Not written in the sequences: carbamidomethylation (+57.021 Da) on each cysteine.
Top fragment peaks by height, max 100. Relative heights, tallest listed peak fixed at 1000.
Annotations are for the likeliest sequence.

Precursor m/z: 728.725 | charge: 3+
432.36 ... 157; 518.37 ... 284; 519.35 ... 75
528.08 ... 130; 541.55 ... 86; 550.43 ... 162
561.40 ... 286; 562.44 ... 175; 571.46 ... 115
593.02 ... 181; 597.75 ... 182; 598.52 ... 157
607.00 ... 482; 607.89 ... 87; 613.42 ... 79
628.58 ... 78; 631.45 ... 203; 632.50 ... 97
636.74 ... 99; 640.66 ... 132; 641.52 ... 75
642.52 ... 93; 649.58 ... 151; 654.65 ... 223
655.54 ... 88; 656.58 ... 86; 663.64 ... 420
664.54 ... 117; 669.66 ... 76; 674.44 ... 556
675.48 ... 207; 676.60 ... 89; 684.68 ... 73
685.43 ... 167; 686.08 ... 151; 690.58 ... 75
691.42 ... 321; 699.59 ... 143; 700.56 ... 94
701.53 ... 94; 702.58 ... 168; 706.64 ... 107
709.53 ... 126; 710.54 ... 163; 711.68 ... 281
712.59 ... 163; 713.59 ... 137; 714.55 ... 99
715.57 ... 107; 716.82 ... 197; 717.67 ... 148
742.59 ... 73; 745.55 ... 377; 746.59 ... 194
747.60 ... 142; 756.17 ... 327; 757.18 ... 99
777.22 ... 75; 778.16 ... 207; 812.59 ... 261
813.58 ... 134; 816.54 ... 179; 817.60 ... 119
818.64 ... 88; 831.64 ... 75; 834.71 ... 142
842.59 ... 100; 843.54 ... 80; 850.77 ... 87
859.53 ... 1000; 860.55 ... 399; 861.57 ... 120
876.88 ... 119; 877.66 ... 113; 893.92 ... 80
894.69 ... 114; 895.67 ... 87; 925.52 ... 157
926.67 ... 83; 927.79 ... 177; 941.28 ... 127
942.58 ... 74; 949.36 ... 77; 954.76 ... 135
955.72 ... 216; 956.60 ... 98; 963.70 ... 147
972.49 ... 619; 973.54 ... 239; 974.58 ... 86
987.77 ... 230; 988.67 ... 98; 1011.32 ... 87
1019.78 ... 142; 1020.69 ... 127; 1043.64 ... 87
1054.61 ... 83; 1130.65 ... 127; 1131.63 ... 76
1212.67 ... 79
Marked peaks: 432.36 is y4 | 561.40 is y5 | 674.44 is y6 | 745.55 is y7 | 859.53 is y8 | 972.49 is y9 | 1043.64 is y10 | 1130.65 is y11 | 894.69 is y17²⁺ | 987.77 is y19²⁺ | 691.42 is y20³⁺ | 925.52 is b9 | 1054.61 is b10 | 528.08 is b10²⁺ | 571.46 is b11²⁺ | 1212.67 is b12 | 607.00 is b12²⁺ | 663.64 is b13²⁺ | 756.17 is b15²⁺ | 927.79 is b18²⁺ | 1019.78 is b20²⁺ | 812.59 is b16²⁺ or b8 | 675.48 is y6 iso1 | 746.59 is y7 iso1 | 860.55 is y8 iso1 | 926.67 is b9 iso1 | 973.54 is y9 iso1 | 1131.63 is y11 iso1
Leading candidate: LPADDKTAIESALNALETALK - very high
Modified residues: none
Elemental formula: C95H162N24O34
Explained intensity: 45%
Cleavages seen: 14 of 20
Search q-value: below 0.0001
Precursor neutral mass: 2183.153 Da
Stretches of unproven order: A3-D4, D5-I9, A19-L20

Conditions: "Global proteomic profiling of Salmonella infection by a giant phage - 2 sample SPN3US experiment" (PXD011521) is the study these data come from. The study profiles the proteome of Salmonella enterica serovar Typhimurium cells infected with the giant phage SPN3US. It compares them with an uninfected culture at 20 minutes post infection. Each sample's gel lane was cut into six slices that were analysed separately. The enzyme used for digestion was trypsin. Acquisition instrument: LTQ Orbitrap Velos. MS2 resolution: low (0.5 m/z tolerance).